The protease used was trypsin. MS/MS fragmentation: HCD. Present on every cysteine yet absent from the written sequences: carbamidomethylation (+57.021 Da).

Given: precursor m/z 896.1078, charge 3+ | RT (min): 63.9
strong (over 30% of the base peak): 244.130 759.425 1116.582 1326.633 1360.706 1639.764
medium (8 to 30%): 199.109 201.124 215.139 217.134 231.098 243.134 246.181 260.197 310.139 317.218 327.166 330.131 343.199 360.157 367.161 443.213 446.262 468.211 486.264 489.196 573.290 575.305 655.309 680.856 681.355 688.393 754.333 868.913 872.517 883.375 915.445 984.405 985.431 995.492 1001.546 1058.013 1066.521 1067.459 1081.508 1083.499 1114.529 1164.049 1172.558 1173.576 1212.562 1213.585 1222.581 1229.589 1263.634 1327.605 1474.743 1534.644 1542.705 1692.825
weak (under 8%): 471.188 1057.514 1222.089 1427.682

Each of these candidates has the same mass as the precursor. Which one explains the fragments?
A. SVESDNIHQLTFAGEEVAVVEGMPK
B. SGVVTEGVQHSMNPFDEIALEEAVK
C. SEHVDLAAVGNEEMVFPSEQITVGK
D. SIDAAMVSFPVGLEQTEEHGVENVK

Answer B: SGVVTEGVQHSMNPFDEIALEEAVK.

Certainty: very high, 99%
Identified fragments: b13 (1326.633), b3 (244.130), y7 (759.425), y10 (1116.582), y12 (1360.706), y6 (688.393), PFD internal (360.157), y5 (575.305), y4 (446.262), y9 (1001.546), y21^2 (1172.558), y8 (872.517), PFDE internal (489.196), y22^2 13C (1222.581), y19^2 13C (1058.013), ALEE internal (443.213), y11 (1263.634), y16^2 (915.445), y13 (1474.743), y22-NH3^2 (1213.585), b4 (343.199), EI internal (243.134), y12^2 13C (681.355), VT internal (201.124), b12 (1212.562), y15 (1692.825), y21-NH3^2 (1164.049), y3 (317.218), y12^2 (680.856), EEA internal (330.131), TE internal (231.098), y2 (246.181), b6 (573.290), EI-CO internal (215.139), y19^2 (1057.514), y22^2 (1222.089)